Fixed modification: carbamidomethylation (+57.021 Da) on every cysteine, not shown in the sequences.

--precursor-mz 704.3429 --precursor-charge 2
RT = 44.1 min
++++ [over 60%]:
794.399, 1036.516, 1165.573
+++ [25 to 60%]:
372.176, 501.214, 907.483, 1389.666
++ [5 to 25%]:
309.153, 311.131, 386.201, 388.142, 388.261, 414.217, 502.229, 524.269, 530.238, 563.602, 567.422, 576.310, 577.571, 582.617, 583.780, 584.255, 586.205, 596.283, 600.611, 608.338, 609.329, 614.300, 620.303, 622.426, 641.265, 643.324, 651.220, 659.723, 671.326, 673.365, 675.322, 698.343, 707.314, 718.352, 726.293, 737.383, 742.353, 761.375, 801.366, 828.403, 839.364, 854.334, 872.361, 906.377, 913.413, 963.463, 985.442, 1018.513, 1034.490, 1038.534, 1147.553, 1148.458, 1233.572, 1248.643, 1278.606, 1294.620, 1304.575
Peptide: IEEELGENAIYK (secure, 99%)
Mods: none | Chemical formula: C62H98N14O23 | Calculated mass: 1406.6929 Da | Explained intensity: 53% | Bond coverage: 8 of 11
Peaks accounted for: {"1165.573": "y10", "794.399": "y7", "1036.516": "y9", "907.483": "y8", "372.176": "b3", "501.214": "b4", "1294.620": "y11", "608.338": "y5", "737.383": "y6", "1147.553": "y10-18", "614.300": "b5", "985.442": "b9", "671.326": "b6", "1018.513": "y9-18", "596.283": "b5-18", "643.324": "a6"}

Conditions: Protease for the digest: trypsin. Recorded on timsTOF Pro.